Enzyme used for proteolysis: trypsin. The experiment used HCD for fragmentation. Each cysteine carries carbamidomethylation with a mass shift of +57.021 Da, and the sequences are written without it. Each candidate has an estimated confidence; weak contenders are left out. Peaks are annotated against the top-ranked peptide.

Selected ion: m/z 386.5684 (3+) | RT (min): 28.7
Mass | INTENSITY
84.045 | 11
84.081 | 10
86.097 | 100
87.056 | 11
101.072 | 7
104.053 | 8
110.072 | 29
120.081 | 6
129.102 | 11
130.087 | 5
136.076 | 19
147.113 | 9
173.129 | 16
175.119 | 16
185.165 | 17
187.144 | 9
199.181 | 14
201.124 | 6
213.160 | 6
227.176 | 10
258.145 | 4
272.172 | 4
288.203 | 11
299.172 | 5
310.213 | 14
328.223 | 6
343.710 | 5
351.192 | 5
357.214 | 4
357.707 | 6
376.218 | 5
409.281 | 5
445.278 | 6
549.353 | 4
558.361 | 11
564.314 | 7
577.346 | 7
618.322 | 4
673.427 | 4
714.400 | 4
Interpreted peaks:
147.113  y_1 +K
376.218  y_3 +TQ
618.322  y_5 +NQ
227.176  b_2 +LL
328.223  b_3 +T
129.102  y_1-H2O
130.087  y_1-NH3
258.145  y_2-NH3
310.213  b_3-H2O
409.281  b_4-H2O
199.181  a_2
173.129  int(TV-CO)
185.165  int(VI-CO)
201.124  int(TV)
213.160  int(VI)
84.045  immonium Q-NH3
84.081  immonium K-NH3
86.097  immonium L/I
87.056  immonium N
101.072  immonium Q
Likeliest peptide: LLTVINQTQK
Certainty: 99%
Bonds covered: 5 of 9
Measured neutral mass: 1156.683 Da